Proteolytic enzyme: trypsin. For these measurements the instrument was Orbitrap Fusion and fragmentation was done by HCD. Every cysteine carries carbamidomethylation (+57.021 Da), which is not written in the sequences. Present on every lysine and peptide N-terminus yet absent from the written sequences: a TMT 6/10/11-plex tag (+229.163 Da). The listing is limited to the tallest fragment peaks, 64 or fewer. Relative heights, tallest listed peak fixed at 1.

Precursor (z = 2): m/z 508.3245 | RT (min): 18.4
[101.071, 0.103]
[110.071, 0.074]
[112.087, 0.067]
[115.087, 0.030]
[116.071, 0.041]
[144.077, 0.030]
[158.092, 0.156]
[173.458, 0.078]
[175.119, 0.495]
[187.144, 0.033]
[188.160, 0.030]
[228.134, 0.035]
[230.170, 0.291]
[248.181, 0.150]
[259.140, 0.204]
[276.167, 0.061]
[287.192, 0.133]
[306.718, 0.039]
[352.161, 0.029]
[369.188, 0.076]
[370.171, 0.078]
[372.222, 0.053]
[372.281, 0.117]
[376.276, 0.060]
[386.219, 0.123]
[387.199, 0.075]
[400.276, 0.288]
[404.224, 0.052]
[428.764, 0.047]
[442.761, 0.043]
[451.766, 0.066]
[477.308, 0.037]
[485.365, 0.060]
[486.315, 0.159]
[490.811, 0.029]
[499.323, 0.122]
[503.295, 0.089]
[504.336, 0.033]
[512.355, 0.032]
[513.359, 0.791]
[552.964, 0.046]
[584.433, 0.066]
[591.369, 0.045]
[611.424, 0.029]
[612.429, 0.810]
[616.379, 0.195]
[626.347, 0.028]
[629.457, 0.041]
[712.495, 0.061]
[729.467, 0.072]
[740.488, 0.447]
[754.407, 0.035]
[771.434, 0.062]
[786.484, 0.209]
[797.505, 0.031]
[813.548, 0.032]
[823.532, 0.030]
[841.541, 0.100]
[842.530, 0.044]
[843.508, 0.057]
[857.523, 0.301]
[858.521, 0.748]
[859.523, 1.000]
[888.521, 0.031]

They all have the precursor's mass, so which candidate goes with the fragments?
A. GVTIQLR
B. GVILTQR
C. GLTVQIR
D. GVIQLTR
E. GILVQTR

E, sequence GILVQTR.

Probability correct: 90%
Matched peaks: 101.07 immonium Q; 112.09 immonium R-NH3; 158.09 y1-NH3+; 175.12 y1+; 228.13 VQ internal; 230.17 cleaved tag; 259.14 y2-NH3+; 276.17 y2+; 287.19 b1+; 372.28 a2+; 386.22 y3-H2O+; 387.20 y3-NH3+; 400.28 b2+; 404.22 y3+; 485.37 a3+; 499.32 p-H2O++; 503.30 y4+; 513.36 b3+; 584.43 a4+; 612.43 b4+; 616.38 y5+; 712.50 a5+; 729.47 y6+; 740.49 b5+; 823.53 b6-H2O+; 841.54 b6+